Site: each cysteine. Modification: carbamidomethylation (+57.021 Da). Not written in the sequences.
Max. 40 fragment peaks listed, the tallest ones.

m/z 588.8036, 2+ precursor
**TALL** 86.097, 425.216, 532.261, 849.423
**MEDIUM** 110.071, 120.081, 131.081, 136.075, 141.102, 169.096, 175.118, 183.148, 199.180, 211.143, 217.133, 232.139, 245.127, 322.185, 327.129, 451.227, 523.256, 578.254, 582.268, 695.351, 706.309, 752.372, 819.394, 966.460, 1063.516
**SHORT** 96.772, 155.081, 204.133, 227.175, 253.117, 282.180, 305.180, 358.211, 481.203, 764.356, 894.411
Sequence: IPFLQSTHSF [confident, 99%]
Mods: none; Calculated monoisotopic mass: 1175.5975 Da; Bond coverage: 6 of 9; Specificity: one end was not made by the enzyme; Order taken from the database: S6-H8, S9-F10
Peaks accounted for:
m/z 86.097: imm. L/I
m/z 110.071: imm. H
m/z 120.081: imm. F
m/z 183.148: a2
m/z 211.143: b2
m/z 253.117: y2
m/z 358.211: b3
m/z 523.256: y9-18^2
m/z 532.261: y9^2
m/z 578.254: y5
m/z 706.309: y6
m/z 819.394: y7
m/z 966.460: y8
m/z 1063.516: y9

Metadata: Experimental condition: organism: Synechococcus; treatment: cyanophage infection. The peptides result from digestion with trypsin. Measured on Q Exactive (HCD).